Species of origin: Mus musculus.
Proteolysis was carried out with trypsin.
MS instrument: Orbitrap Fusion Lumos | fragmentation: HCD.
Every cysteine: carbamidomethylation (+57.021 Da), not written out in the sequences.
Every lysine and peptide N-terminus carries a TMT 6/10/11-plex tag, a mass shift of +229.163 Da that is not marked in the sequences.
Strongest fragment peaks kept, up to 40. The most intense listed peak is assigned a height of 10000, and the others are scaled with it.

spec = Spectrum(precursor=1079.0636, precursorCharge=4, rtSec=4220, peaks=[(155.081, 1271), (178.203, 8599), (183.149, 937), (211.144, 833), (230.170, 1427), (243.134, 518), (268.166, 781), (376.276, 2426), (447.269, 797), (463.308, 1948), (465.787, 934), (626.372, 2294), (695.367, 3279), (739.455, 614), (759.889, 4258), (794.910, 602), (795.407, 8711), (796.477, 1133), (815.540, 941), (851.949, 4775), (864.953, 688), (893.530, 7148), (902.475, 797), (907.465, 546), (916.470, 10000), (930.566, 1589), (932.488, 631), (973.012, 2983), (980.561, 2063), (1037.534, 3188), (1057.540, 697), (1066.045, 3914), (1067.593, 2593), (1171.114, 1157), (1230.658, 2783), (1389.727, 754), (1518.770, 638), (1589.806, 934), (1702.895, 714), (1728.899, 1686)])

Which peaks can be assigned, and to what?
155.081 internal GP, 183.149 internal PL-CO, 211.144 internal PL, 230.170 intact tag, 243.134 internal LE, 268.166 internal GPL, 376.276 y1, 447.269 y6++, 463.308 y2, 465.787 b4++, 626.372 y3, 695.367 b8++, 739.455 y4, 759.889 b9++, 795.407 b10++, 796.477 y5, 815.540 b3, 851.949 b11++, 864.953 y15++, 893.530 y6, 907.465 b12-H2O++, 916.470 b12++, 930.566 b4, 973.012 b13++, 980.561 y7, 1037.534 b14++, 1057.540 b15-NH3++, 1066.045 b15++, 1067.593 y8, 1171.114 b17++, 1230.658 y9, 1389.727 b8, 1518.770 b9, 1589.806 b10, 1702.895 b11, 1728.899 y15

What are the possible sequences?
KLDDQSEDEALELEGPLIMPGSGSIYSSPGLYSK
Match confidence: confident